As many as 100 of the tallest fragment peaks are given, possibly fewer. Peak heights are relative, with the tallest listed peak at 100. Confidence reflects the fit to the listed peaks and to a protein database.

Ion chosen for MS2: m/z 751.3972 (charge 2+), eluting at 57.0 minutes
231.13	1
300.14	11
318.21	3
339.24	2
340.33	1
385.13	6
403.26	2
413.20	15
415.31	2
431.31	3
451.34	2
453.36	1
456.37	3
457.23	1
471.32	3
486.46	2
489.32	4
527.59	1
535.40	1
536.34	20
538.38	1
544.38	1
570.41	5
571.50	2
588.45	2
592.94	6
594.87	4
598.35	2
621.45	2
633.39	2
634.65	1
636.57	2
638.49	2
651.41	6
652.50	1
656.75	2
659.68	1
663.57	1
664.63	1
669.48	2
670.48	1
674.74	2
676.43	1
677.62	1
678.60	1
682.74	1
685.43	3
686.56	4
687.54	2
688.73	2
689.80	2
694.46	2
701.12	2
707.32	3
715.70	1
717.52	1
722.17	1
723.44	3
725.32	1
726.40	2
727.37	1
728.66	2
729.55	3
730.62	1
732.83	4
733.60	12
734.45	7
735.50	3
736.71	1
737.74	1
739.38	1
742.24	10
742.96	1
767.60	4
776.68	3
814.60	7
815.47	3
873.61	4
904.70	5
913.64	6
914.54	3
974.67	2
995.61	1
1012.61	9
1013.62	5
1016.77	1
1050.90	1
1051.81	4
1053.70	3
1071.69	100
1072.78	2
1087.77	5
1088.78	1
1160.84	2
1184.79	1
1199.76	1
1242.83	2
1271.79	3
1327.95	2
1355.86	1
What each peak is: y4 (489.32), y8 (873.61), y10 (1071.69), y10^2 (536.34), y11^2 (592.94), y12 (1271.79), y12^2 (636.57), b3 (318.21), b4 (431.31), b7 (686.56), b9 (914.54), b10 (1013.62), b12 (1242.83), y4-H2O (471.32), y5-H2O (570.41), y6-NH3 (685.43), y10-H2O (1053.70), b3-H2O (300.14), b4-H2O (413.20), a4 (403.26), parent-H2O^2 (742.24), b7 isotope (687.54), y10 isotope (1072.78)
Potential peptides:
* TESIPTGNNVTQLK (0.99)
Modified residues: none | Theoretical neutral mass: 1500.7784 Da | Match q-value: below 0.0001 | Observed mass: 1500.780 Da | Order not shown by the fragments: T1-E2, P5-T6, T11-Q12, L13-K14

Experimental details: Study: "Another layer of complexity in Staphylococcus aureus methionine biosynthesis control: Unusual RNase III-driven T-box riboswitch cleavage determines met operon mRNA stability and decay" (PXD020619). The sample comes from Staphylococcus aureus subsp. aureus str. Newman. The digesting enzyme was trypsin. Fragmentation was done with CID. The fragment scans are low resolution (about ±0.5 m/z).